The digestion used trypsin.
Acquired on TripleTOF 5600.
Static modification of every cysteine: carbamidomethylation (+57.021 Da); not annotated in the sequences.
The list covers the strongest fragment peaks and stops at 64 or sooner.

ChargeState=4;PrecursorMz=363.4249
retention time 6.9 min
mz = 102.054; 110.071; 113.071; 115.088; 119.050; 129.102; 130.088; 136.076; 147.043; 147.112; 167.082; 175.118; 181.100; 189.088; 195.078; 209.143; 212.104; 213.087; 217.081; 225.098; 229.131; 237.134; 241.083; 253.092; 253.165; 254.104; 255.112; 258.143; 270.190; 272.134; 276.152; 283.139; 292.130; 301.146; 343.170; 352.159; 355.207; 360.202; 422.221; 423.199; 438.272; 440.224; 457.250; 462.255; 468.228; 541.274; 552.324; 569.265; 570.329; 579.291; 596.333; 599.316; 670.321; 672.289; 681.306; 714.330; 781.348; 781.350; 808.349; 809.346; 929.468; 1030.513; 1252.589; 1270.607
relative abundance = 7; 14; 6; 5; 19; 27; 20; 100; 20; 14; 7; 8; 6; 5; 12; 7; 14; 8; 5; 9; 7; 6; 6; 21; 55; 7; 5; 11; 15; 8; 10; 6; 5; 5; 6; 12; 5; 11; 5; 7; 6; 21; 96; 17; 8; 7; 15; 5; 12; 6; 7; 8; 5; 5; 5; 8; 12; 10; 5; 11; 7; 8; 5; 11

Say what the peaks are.
147.112 is y1, 276.152 is y2, 462.255 is y4, 599.316 is y5, 714.330 is y6, 929.468 is y8, 1030.513 is y9, 292.130 is b2, 129.102 is y1-H2O, 130.088 is y1-NH3, 258.143 is y2-H2O, 1270.607 is y11-NH3, 352.159 is internal-DHV, 102.054 is imm E, 110.071 is imm H, 136.076 is imm Y

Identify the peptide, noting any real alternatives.
YQETSKDHVSEK
Posterior probability: 0.99
Next best: none

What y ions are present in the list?
y1, y2, y4, y5, y6, y8 and y9.

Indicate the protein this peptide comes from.
Uncharacterized protein (U3KPB9), residues 591 to 602.

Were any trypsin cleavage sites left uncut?
Missed after K6; count 1.